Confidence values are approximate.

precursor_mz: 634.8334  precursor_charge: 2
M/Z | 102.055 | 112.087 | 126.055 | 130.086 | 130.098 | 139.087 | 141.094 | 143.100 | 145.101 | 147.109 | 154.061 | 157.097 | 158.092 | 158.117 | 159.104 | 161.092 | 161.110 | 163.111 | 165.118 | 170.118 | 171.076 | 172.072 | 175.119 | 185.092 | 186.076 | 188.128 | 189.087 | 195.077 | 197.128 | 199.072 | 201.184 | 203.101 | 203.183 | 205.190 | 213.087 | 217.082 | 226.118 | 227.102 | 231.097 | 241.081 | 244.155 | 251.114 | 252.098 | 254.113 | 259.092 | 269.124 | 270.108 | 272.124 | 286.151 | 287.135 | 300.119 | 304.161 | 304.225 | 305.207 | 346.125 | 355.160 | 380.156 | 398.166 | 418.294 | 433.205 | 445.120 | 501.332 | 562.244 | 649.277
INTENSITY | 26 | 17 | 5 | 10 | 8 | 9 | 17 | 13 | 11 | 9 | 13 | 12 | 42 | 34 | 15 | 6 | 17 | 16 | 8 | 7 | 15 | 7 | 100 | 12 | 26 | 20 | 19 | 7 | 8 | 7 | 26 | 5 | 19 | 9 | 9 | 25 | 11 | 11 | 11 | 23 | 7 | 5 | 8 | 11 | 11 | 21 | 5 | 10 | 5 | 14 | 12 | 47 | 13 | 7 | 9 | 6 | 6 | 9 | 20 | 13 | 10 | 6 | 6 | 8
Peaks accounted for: 175.12 y1, 304.16 y2, 433.21 y3, 562.24 y4, 649.28 y5, 418.29 b1, 158.09 y1-NH3, 286.15 y2-H2O, 287.14 y2-NH3, 501.33 b2-H2O, 346.13 internal SEE, 102.06 imm(E), 112.09 imm(R-NH3), 305.21 intact tag
Sequence: (itraq8)-LTTSEEER, probability 99%
Monoisotopic mass: 1267.6563 Da; Share of listed intensity explained: 34%; Bonds covered: 6 of 7; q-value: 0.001; Neutral mass: 1267.652 Da; Residues whose order the peaks leave open: none

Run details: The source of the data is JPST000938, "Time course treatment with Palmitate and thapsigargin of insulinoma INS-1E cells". This sample is of Rattus rattus origin. The sample: material: INS-1E insulinoma cells; strain: INS-1E. Cleavage enzyme: trypsin. Instrument and fragmentation method: LTQ Orbitrap Velos, HCD.